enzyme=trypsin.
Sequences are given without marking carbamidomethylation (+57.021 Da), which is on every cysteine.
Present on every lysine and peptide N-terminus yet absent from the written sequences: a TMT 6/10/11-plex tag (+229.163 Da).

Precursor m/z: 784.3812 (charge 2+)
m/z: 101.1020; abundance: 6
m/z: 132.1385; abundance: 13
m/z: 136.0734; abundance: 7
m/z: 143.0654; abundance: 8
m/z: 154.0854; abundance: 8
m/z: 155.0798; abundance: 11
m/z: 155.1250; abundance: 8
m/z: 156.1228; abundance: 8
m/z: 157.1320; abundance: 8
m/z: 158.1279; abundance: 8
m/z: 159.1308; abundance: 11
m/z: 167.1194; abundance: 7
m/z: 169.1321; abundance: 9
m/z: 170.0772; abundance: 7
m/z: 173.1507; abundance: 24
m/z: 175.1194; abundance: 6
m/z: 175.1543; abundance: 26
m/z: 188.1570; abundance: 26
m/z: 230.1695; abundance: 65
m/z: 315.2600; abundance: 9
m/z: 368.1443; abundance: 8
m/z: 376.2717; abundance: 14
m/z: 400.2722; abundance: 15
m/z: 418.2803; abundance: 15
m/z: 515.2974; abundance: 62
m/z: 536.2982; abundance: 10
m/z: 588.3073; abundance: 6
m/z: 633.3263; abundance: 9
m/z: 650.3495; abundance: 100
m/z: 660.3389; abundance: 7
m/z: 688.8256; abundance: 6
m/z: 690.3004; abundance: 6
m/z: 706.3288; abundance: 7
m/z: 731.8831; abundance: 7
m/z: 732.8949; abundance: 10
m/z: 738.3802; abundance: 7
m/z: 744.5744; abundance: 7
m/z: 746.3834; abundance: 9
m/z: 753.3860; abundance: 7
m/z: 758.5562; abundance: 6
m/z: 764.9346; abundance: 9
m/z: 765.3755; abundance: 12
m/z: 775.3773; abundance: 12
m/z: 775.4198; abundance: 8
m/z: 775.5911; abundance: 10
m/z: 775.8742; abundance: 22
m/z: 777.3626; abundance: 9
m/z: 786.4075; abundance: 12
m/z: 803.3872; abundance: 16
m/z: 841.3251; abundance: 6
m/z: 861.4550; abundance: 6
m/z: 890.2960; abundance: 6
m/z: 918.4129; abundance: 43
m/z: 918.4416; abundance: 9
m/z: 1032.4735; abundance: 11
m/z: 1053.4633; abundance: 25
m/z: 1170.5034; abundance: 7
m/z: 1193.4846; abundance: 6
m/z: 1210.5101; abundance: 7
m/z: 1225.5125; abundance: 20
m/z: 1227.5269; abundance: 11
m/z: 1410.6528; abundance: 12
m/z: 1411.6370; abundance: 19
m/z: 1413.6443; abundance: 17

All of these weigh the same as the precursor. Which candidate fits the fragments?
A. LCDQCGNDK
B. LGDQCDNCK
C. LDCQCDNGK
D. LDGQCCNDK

Answer: B
Count the b and y ions that match: 3 for A, 11 for B, 3 for C and 6 for D.

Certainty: almost certain
Annotated peaks:
intact tag: 230.1695
a1: 315.2600
y1: 376.2717
b2: 400.2722
b3: 515.2974
y2: 536.2982
y3-NH3: 633.3263
y3: 650.3495
y4: 765.3755
prec-H2O(2+): 775.3773
prec-NH3(2+): 775.8742
b5: 803.3872
b6: 918.4129
b7: 1032.4735
y6: 1053.4633
y8: 1225.5125